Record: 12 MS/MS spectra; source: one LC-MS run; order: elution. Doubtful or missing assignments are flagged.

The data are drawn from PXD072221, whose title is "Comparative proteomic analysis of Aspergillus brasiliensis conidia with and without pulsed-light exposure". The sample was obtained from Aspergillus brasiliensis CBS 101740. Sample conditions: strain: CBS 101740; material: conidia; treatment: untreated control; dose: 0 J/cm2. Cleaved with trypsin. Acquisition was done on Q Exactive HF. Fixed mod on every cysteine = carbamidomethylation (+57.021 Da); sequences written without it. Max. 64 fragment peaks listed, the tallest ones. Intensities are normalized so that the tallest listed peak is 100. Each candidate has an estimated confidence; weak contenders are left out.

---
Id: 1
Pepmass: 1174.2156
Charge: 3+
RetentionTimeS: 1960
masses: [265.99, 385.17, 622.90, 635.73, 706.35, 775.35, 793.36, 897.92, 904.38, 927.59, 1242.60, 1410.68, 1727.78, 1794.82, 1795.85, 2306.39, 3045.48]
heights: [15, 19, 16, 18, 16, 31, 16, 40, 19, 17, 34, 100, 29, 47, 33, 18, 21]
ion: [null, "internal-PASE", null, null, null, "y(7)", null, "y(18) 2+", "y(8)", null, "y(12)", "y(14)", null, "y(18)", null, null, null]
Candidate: AAPAAEESKQESQAADAAPASEPAPAAVEPETSGER
Confidence: 60%

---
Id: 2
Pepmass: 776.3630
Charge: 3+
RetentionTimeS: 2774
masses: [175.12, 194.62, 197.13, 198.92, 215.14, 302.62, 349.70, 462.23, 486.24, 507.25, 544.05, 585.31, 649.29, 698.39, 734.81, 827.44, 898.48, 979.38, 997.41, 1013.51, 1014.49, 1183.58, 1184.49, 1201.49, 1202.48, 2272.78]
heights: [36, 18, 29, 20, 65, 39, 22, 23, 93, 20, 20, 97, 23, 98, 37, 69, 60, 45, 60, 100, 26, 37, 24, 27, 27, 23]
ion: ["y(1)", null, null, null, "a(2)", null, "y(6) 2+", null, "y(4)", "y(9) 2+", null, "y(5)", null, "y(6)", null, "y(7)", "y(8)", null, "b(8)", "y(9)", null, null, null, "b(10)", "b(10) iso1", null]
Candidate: EIEAHCEQFGLDAELVSHSR
Confidence: 90%

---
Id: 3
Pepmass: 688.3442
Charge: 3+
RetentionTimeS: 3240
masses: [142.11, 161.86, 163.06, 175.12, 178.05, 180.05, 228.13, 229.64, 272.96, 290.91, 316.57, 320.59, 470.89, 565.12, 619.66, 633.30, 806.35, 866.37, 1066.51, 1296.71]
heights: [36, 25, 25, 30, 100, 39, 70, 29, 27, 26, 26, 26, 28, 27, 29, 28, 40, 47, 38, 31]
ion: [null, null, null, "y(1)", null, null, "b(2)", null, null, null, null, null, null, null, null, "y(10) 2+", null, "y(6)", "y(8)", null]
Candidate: VQLLSEQAQTVDFEHYR
Confidence: 90%

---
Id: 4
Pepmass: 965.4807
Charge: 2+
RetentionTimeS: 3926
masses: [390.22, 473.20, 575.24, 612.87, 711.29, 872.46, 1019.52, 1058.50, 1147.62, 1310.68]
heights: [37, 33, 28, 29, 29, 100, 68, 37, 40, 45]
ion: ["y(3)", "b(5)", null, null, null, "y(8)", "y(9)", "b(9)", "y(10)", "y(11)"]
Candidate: DSAQAFYKFPGSQLGWK
Confidence: 90%

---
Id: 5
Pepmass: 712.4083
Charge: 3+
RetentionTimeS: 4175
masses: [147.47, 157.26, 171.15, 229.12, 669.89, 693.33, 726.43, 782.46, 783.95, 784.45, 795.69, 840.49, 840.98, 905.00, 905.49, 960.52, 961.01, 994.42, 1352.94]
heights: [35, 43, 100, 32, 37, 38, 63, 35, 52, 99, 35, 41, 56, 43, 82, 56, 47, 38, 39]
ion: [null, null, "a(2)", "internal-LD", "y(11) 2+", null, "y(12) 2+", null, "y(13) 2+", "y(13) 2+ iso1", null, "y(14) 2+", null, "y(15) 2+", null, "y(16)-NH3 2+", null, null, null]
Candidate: VVQELDIEEVRPVLQQLK
Confidence: 90%

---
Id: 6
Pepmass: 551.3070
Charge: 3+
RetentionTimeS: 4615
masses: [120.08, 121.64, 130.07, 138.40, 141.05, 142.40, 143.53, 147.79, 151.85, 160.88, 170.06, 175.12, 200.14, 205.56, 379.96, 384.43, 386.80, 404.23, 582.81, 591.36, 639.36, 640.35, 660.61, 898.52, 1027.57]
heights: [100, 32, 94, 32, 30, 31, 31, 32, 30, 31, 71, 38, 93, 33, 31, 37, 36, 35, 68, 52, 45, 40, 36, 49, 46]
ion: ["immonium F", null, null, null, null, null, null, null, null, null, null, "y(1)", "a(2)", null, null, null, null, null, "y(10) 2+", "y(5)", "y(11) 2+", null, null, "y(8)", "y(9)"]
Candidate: NIFLHELGHVLGFR
Confidence: 90%

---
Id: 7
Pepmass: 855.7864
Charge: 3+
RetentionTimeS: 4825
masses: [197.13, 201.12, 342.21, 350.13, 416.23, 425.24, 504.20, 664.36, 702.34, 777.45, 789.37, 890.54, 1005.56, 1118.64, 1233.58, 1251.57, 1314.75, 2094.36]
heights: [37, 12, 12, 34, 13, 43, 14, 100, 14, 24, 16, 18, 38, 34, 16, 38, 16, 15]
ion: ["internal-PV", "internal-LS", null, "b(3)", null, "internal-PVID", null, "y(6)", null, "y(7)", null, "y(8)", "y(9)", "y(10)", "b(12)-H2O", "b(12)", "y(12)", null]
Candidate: DAYLSGQKTDTAPVIDLLPLGYSK
Confidence: 90%

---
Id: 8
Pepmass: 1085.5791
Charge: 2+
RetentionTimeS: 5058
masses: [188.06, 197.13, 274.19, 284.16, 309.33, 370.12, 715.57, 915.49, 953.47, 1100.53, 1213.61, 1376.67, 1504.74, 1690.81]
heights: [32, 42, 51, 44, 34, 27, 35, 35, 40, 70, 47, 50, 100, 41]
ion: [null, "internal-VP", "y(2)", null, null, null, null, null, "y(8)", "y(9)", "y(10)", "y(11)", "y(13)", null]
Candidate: LAVPVSVGAYIFNSSIYDVR
Confidence: 90%

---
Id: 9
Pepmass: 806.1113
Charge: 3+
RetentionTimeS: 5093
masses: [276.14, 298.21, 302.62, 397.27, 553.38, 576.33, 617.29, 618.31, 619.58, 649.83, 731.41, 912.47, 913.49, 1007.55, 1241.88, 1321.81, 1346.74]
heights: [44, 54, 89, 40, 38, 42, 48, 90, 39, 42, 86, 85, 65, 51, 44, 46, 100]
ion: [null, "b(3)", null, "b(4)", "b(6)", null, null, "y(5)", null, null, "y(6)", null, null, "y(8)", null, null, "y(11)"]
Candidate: ALLVGVFQNQPLEYILSQQQK
Confidence: 90%

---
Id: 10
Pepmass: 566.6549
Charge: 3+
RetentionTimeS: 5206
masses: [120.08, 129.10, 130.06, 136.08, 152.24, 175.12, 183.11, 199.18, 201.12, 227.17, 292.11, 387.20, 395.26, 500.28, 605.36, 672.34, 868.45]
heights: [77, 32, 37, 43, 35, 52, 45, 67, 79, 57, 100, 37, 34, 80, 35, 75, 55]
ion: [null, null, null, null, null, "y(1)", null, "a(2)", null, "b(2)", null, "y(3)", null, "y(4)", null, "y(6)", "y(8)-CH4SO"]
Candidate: LLVVVELLM[Oxidation]GDIPDR
Confidence: 90%

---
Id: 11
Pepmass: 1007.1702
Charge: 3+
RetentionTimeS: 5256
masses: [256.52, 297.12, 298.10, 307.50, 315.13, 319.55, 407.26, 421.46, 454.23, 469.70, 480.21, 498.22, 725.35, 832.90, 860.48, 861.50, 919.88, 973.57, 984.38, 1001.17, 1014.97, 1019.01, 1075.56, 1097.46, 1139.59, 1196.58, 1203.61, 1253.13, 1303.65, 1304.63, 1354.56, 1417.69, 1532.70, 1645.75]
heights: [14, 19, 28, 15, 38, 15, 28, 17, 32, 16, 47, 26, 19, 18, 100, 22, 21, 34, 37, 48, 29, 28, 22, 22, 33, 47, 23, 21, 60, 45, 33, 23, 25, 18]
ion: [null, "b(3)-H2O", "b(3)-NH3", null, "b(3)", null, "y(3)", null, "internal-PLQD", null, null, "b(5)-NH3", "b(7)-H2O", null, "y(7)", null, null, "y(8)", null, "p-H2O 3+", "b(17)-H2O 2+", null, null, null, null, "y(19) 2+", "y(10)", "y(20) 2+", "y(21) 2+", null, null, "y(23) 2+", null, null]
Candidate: QGEVTIDQIWDRFEVDDIPLQDFLK
Confidence: 90%

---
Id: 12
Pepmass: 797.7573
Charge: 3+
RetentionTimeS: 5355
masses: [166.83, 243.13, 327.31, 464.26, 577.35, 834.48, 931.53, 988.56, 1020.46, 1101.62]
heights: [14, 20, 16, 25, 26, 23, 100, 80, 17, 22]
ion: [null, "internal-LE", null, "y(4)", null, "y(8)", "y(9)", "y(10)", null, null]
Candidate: GTGDIDNVYLLEIGPGTVLAAFR
Confidence: 60%